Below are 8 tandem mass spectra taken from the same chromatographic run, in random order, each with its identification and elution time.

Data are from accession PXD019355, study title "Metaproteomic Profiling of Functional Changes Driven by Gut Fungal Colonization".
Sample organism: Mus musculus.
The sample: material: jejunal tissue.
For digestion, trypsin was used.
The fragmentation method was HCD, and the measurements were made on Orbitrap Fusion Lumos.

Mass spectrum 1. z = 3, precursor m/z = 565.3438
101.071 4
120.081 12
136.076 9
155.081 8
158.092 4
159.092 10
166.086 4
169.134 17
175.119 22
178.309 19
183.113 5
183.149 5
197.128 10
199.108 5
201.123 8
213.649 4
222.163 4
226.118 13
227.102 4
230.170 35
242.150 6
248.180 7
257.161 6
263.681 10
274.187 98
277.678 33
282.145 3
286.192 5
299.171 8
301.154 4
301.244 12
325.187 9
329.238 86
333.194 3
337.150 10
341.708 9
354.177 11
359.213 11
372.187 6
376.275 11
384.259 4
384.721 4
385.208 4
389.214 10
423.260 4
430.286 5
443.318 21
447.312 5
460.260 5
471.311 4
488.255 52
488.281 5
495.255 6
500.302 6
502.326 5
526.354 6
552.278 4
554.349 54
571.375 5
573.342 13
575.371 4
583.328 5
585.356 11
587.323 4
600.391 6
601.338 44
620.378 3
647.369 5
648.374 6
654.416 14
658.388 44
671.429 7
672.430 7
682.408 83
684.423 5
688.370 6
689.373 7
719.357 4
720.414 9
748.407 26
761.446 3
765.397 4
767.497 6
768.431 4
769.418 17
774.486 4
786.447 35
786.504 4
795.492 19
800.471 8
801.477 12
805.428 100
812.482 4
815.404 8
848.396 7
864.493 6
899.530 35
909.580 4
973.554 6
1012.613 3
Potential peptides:
  (+229.16)-VPQQILQGLVDVR, 99%
Marked peaks:
ion	m/z
Q immonium	101.071
y1-17	158.092
y1	175.119
int. PQ	226.118
tag ion	230.170
int. QI	242.150
y2-17	257.161
y2	274.187
int. LQG	299.171
a1	301.244
b1	329.238
int. PQQ	354.177
y3-17	372.187
y7-18^2	384.721
int. GLVD	385.208
y3	389.214
y4	488.281
a3	526.354
b3	554.349
a4	654.416
y6	658.388
b4	682.408
a5	767.497
y7-18	768.431
y7-17	769.418
y7	786.447
b5	795.492
y8	899.530
y9	1012.613
Retention time: 117.6 min

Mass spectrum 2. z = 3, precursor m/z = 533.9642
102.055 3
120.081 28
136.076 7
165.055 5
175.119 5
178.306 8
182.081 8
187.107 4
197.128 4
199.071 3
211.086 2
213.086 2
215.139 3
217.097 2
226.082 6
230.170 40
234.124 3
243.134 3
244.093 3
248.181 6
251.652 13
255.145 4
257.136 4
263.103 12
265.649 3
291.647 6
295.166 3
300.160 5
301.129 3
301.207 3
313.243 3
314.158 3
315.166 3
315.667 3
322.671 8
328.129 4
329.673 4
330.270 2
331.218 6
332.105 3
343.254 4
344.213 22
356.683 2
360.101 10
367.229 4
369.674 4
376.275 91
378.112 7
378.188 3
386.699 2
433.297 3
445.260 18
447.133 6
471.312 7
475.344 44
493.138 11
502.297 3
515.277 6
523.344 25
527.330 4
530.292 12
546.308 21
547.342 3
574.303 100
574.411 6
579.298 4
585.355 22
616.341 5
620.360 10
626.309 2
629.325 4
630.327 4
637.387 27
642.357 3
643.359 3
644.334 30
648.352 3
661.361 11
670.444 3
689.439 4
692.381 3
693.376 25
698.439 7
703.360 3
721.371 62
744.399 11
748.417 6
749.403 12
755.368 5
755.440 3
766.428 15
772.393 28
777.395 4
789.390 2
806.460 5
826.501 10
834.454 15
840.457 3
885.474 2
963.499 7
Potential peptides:
  (+229.16)-TNEFLENFK(+229.16), 99%
Marked peaks:
ion	m/z
E immonium	102.055
F immonium	120.081
int. LE-28	215.139
int. NE-18	226.082
tag ion	230.170
int. LE	243.134
int. NE	244.093
b1	331.218
y1	376.275
b2	445.260
y2	523.344
a3	546.308
b3	574.303
y3-17	620.360
y3	637.387
a4	693.376
b4-18	703.360
b4	721.371
y4-18	748.417
y4-17	749.403
y4	766.428
a5	806.460
b5	834.454
b6	963.499
Retention time: 92.2 min

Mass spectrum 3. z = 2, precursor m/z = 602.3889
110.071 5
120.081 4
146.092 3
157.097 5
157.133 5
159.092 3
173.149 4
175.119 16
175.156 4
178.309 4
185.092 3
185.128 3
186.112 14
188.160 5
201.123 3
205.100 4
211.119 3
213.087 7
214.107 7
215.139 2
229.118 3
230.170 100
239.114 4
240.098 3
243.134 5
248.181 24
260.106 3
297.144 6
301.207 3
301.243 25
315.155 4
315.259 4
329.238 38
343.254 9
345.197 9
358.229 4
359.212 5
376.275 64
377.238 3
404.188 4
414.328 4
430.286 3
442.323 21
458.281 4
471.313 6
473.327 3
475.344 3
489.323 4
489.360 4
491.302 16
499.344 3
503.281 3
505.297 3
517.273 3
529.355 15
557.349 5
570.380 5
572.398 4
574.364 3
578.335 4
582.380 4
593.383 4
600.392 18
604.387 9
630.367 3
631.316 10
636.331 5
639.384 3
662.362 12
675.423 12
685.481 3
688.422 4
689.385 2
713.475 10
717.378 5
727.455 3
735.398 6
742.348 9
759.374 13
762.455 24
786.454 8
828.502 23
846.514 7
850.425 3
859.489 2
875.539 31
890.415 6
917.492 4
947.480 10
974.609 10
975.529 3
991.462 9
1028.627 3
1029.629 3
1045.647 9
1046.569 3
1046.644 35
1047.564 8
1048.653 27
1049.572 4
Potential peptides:
  (+229.16)-VLSAIDK(+229.16), 99%
Marked peaks:
ion	m/z
tag ion	230.170
a1	301.243
b1	329.238
y1	376.275
a2	414.328
b2	442.323
y2	491.302
b3	529.355
a4	572.398
b4-18	582.380
precursor-18^2	593.383
b4	600.392
y3	604.387
y4	675.423
a5	685.481
b5	713.475
y5	762.455
b6	828.502
y6	875.539
Retention time: 75.4 min

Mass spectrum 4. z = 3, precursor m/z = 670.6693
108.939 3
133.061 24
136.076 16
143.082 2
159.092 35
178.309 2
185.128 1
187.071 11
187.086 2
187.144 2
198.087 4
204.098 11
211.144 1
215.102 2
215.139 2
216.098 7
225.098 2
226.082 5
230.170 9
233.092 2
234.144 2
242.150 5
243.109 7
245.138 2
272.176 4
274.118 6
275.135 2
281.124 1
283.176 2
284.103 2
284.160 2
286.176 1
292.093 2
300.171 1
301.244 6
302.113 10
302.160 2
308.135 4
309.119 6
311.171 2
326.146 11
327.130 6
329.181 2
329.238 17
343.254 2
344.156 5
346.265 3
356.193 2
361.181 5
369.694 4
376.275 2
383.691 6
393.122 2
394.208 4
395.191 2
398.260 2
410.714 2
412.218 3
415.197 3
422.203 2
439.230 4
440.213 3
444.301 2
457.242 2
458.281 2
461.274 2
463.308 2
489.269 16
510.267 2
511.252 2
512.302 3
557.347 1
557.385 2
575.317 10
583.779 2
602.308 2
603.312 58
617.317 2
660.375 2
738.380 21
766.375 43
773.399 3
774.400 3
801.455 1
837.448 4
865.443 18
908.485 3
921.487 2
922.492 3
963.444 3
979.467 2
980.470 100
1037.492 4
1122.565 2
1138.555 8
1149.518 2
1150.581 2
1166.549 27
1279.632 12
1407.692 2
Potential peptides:
  (+229.16)-VC(+57.02)NYVDWIQNTIAAN, 95%
Marked peaks:
ion	m/z
y1	133.061
Y immonium	136.076
int. AA	143.082
W immonium	159.092
int. IA	185.128
y2-17	187.071
int. TI-28	187.144
int. NT-18	198.087
y2	204.098
int. VD	215.102
int. TI	215.139
int. NT	216.098
tag ion	230.170
int. IQ	242.150
int. QN	243.109
int. WI-28	272.176
int. DW-28	274.118
y3	275.135
int. TIA	286.176
int. WI	300.171
a1	301.244
int. DW	302.113
int. NTI-18	311.171
int. QNT-18	326.146
int. NTI	329.181
b1	329.238
int. QNT	344.156
int. IQN	356.193
int. DWI	415.197
int. IQNT	457.242
a2	461.274
b2	489.269
a3	575.317
b3	603.312
a4	738.380
b4	766.375
a5	837.448
b5	865.443
b6-17	963.444
b6	980.470
a7	1138.555
b7-17	1149.518
b7	1166.549
b8	1279.632
b9	1407.692
Retention time: 126.9 min

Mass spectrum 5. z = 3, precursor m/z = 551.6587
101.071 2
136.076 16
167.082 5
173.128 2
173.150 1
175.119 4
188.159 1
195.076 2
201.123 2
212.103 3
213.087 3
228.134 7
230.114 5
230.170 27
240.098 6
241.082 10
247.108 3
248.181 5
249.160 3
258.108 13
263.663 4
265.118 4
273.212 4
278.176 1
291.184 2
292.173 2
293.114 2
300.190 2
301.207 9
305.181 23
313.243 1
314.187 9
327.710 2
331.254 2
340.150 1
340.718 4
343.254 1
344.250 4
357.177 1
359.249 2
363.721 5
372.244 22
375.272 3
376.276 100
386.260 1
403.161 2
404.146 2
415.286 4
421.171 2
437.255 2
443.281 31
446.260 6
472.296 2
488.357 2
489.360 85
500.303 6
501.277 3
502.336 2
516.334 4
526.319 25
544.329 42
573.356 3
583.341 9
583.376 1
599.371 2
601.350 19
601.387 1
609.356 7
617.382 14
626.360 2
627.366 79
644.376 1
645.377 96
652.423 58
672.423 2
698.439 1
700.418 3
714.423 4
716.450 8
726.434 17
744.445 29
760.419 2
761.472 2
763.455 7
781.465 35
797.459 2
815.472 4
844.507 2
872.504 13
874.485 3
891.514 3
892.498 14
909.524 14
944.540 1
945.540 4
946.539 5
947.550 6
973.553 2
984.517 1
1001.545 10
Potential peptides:
  (+229.16)-AAATTVQEYLK(+229.16), 99%
Marked peaks:
ion	m/z
Q immonium	101.071
Y immonium	136.076
int. TV-28	173.128
int. TV	201.123
int. VQ	228.134
int. QE-28	230.114
tag ion	230.170
int. QE-18	240.098
int. QE	258.108
int. EY-28	265.118
a1	273.212
int. EY	293.114
b1	301.207
a2	344.250
int. VQE	357.177
y1-17	359.249
b2	372.244
y1	376.276
int. QEY-18	403.161
a3	415.286
int. QEY	421.171
b3	443.281
y5-18^2	446.260
y2	489.360
a4	516.334
b4-18	526.319
b4	544.329
a5	617.382
b5-18	627.366
b5	645.377
y3	652.423
a6	716.450
b6-18	726.434
b6	744.445
y4-18	763.455
y4	781.465
a7	844.507
b7	872.504
y5-18	891.514
y5-17	892.498
y5	909.524
a8	973.553
b8-17	984.517
b8	1001.545
Retention time: 78.8 min

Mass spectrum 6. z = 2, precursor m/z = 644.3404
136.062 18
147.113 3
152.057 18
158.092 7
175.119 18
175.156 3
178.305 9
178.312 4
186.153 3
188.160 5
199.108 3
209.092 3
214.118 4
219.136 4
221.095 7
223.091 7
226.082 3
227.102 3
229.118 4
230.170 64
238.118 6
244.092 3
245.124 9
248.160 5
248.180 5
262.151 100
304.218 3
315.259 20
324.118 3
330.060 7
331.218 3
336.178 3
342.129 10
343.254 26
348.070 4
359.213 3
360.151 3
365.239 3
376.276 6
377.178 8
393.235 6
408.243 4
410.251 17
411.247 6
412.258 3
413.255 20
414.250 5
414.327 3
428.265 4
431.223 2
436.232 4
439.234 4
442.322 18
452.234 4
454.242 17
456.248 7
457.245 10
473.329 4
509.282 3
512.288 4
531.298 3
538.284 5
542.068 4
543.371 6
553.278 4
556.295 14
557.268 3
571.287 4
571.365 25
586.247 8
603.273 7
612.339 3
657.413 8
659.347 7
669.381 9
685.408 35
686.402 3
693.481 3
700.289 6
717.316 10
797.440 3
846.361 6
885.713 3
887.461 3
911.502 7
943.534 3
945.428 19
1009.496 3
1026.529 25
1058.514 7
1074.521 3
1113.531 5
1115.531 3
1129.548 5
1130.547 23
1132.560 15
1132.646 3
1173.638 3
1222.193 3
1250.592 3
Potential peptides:
  (+229.16)-IVENPEDSR, 99%
Marked peaks:
ion	m/z
y1-17	158.092
y1	175.119
int. PE-28	199.108
int. PE-18	209.092
int. EN-18	226.082
int. PE	227.102
int. VE	229.118
tag ion	230.170
int. EN	244.092
y2-17	245.124
y2	262.151
a1	315.259
int. PED-18	324.118
int. PED	342.129
b1	343.254
y3-17	360.151
y3	377.178
a2	414.327
b2	442.322
a3	543.371
b3	571.365
y5-17	586.247
y5	603.273
a4	657.413
b4	685.408
y6-17	700.289
y6	717.316
y7	846.361
b6	911.502
y8	945.428
b7-17	1009.496
b7	1026.529
Retention time: 40.9 min

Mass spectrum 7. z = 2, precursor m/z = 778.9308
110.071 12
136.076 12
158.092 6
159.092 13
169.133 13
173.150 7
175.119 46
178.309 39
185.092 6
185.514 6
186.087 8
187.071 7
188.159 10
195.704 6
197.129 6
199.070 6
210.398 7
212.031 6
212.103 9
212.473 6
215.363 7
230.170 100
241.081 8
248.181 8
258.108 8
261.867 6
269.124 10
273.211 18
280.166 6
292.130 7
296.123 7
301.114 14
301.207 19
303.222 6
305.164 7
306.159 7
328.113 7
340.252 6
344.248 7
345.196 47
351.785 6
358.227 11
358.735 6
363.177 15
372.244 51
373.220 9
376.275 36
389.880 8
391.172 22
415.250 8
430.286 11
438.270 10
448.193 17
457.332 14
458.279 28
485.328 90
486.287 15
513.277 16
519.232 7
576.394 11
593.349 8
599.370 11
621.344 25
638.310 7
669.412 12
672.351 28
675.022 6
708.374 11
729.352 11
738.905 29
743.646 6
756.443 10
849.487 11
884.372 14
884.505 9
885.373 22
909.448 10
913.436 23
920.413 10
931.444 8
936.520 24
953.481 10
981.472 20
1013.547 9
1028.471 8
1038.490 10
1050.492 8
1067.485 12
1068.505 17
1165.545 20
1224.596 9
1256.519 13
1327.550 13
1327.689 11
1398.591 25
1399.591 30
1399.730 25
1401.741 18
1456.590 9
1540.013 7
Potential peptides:
  (+229.16)-DLYSSGESIK(+229.16), 99%
Marked peaks:
ion	m/z
Y immonium	136.076
tag ion	230.170
b1	345.196
y5-17^2	373.220
y1	376.275
a2	430.286
b2	458.279
y3	576.394
a3	593.349
b3	621.344
b4	708.374
y6	849.487
y7	936.520
a7	953.481
b7	981.472
b8-18	1050.492
b8	1068.505
Retention time: 65.1 min

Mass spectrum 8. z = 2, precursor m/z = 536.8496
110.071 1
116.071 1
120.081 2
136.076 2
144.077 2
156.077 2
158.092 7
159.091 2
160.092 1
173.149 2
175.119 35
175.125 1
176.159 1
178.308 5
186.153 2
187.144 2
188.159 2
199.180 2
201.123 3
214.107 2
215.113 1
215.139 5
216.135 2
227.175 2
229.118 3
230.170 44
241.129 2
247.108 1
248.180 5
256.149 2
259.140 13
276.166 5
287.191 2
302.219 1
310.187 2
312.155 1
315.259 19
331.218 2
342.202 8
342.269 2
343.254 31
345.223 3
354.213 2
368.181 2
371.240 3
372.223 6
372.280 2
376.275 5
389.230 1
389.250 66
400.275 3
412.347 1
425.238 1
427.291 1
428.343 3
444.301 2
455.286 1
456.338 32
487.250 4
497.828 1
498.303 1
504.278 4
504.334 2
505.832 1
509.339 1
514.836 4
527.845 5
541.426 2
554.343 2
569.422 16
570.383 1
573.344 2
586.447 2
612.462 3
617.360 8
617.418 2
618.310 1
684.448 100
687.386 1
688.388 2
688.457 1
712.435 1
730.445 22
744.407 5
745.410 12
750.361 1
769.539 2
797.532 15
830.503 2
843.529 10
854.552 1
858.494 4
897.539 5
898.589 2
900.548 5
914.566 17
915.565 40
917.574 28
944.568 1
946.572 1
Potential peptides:
  (+229.16)-ILIDLTR, 99%
Marked peaks:
ion	m/z
y1-17	158.092
y1	175.119
int. LT-28	187.144
int. LI-28	199.180
int. ID-28	201.123
int. LT	215.139
int. LI	227.175
int. ID	229.118
tag ion	230.170
y2-17	259.140
y2	276.166
a1	315.259
int. LID	342.202
b1	343.254
y3-18	371.240
y3-17	372.223
y3	389.250
a2	428.343
int. LIDL	455.286
b2	456.338
y4-17	487.250
y4	504.278
precursor-18^2	527.845
a3	541.426
b3	569.422
y5	617.360
b4	684.448
y6-18	712.435
y6	730.445
a5	769.539
b5	797.532
Retention time: 97.3 min